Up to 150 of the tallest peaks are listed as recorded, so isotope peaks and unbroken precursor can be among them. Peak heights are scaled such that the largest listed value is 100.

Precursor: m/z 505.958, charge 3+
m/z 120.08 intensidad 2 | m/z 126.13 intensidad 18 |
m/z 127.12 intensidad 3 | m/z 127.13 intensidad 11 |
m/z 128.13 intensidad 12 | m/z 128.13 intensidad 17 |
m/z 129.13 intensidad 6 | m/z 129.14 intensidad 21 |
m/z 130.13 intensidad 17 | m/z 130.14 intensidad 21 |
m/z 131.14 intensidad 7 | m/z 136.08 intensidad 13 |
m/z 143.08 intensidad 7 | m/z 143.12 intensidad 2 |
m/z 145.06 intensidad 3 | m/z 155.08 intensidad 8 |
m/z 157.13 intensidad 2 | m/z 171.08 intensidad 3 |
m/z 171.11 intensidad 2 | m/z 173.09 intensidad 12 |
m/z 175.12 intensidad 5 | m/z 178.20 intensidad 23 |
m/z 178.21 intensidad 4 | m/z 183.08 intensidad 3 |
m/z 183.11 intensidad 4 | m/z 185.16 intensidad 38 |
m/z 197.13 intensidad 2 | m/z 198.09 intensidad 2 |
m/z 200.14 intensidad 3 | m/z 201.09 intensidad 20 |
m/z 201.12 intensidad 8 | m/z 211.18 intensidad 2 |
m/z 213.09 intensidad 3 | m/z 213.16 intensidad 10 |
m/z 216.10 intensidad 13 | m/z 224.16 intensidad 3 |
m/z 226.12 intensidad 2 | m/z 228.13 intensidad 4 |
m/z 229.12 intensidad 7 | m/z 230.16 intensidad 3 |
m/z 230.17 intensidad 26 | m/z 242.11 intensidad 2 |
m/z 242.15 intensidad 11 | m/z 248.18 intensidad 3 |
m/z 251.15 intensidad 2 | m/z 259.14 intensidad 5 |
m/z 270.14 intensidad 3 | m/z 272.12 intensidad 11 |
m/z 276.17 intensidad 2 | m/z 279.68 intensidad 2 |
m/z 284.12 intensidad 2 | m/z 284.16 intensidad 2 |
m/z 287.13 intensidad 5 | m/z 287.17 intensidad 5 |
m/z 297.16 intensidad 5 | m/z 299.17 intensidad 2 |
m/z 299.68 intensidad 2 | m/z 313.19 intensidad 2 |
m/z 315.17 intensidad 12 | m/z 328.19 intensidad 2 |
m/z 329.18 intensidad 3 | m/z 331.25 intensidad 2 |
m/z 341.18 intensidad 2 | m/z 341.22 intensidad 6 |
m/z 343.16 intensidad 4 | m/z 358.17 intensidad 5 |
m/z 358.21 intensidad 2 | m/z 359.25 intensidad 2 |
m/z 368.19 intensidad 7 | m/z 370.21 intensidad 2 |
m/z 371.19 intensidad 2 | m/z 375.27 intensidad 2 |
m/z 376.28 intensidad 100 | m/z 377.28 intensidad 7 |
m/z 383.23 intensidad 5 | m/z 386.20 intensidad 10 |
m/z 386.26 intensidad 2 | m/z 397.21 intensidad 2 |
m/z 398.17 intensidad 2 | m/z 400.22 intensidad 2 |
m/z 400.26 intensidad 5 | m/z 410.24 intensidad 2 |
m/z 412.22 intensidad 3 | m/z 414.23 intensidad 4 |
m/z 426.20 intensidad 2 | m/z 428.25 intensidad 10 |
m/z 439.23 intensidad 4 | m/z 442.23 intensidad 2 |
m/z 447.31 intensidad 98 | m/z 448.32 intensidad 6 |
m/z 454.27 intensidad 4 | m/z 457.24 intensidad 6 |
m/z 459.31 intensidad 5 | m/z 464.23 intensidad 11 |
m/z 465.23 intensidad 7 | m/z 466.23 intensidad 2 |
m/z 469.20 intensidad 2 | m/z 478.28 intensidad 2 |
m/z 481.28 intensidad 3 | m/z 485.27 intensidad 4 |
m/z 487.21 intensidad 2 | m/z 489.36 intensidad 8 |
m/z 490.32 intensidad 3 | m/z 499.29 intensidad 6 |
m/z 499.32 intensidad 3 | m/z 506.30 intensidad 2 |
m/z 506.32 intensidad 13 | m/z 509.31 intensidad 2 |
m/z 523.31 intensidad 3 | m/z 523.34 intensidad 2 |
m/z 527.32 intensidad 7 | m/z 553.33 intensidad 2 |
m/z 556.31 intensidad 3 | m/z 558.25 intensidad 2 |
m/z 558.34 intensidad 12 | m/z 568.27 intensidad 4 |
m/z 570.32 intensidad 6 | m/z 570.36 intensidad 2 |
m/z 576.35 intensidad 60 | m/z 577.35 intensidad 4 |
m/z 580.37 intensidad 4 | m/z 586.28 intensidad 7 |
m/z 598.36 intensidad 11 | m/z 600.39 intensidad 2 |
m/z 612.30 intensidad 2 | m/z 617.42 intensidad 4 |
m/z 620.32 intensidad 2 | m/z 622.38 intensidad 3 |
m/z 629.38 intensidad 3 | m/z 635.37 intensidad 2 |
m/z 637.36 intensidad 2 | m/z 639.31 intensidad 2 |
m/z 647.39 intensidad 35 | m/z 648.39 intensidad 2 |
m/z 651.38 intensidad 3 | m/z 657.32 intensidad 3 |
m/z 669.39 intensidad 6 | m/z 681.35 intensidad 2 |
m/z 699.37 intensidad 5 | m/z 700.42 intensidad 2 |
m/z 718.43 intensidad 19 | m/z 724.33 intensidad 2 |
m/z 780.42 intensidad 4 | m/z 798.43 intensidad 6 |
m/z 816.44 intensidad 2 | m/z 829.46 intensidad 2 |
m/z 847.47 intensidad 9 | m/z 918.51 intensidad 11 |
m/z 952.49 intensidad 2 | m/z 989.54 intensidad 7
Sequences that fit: {"VLSGAVAAEAAEAK[TMT6plex]": "high"}
Formula: C63[13C]4H115N16[15N]O22
Calculated mass: 1514.8507 Da
Share of listed intensity explained: 70%
Backbone bonds with an ion: 10 of 13
Protein: Spliceosome associated factor 3, U4/U6 recycling protein (Sart3, Q9JLI8)
Residues: 38-51
Neutral mass: 1514.852 Da
Peak assignments:
y1	376.28
y2	447.31
y3	576.35
a2	185.16
y4	647.39
tag ion	230.17
tag reporter	130.14
tag reporter	129.14
int AE	201.09
y5	718.43
tag reporter	126.13
tag reporter	130.13
tag reporter	128.13
int SGA	216.10
tag reporter	128.13
int AE-CO	173.09
y3-H2O	558.34
int SGAV	315.17
int AAE	272.12
b7	598.36
int AVA	242.15
tag reporter	127.13
y7	918.51
b5	428.25
b2	213.16
y6	847.47
int LS	201.12
b6	527.32
y1 M+1	377.28
y8	989.54
tag reporter	131.14
int AA	143.08
b9	798.43
tag reporter	129.13
b8	669.39
y2 M+1	448.32
a5	400.26
int AAEA	343.16
y3 M+1	577.35
int GAV	228.13
b9-H2O	780.42
int LS-H2O	183.11
tag reporter	127.12
int AE-H2O	183.08
int SG	145.06
int LSGA	329.18
y4-H2O	629.38
b8-H2O	651.38
a6	499.32
y2++	224.16
int AV-CO	143.12
b6-H2O	509.31
b5-H2O	410.24
int VAAE	371.19
y6-H2O	829.46
y5-H2O	700.42
a7	570.36
int GAVA	299.17
y1-NH3	359.25
int SGA-H2O	198.09
y4 M+1	648.39
int AV	171.11
int AVAA	313.19
y3-H2O++	279.68

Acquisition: The sample analysed here came from Mus musculus. The sample: run type: fraction series; material: liver; genotype: Hlcs floxed; time: 24 h fasted; tmt mix: eGFP-injected control and iCre-injected Hlcs liver knockout; fraction: 22. enzyme=trypsin. Data were collected with HCD fragmentation on Orbitrap Fusion Lumos.